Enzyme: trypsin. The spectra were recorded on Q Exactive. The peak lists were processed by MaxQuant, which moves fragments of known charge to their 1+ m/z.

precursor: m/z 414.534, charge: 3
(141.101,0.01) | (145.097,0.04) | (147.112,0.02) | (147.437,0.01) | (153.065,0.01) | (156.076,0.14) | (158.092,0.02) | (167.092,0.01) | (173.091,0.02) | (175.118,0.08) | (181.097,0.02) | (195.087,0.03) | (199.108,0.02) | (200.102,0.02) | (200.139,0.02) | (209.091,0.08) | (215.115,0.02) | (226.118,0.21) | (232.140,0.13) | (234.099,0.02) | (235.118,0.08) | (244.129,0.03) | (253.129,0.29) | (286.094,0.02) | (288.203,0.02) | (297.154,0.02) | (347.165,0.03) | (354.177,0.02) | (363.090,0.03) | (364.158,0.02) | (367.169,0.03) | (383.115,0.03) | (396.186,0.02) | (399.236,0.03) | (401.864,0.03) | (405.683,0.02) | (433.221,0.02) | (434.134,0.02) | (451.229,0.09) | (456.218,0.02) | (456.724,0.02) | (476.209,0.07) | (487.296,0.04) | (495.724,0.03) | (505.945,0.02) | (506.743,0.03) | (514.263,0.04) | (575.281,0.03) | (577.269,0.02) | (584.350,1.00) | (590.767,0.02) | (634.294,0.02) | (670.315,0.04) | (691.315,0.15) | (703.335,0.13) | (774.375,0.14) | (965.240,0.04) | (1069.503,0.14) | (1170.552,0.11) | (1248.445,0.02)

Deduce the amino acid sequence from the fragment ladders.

Precursor at m/z 414.534 and 3+, hence neutral mass 1240.580 Da.

Starting from water plus a proton (19.018), the y series reads from the C-terminus:
y1 175.118: +156.100 = R
y2 232.140: +57.022 = G
y3 347.165: +115.025 = D
y4 476.209: +129.044 = E
y5 575.281: +99.072 = V
y6 703.335: +128.054 = Q
y7 774.375: +71.040 = A
y 1069.503: +295.128 = unidentified residues
y 1170.552: +101.049 = T
The whole peptide (MH+) lies 71.04 above the last y ion, matching A

Sequence with mass gaps: AT<295.128>AQVEDGR.

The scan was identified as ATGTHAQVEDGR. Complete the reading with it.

295.128: GTH, 295.128 by calculation
The whole peptide comes to 1240.580 Da, against 1240.580 measured.

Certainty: 99%
Peak assignments: 145.097 a(2)+, 158.092 y(1)-NH3+, 173.091 b(2)+, 175.118 y(1)+, 215.115 y(2)-NH3+, 232.140 y(2)+, 347.165 y(3)+, 367.169 GTHA internal, 456.218 y(8)++, 456.724 y(8)++ isotope, 476.209 y(4)+, 506.743 y(9)++, 575.281 y(5)+, 577.269 y(11)-NH3++, 703.335 y(6)+, 774.375 y(7)+, 1069.503 y(10)+, 1170.552 y(11)+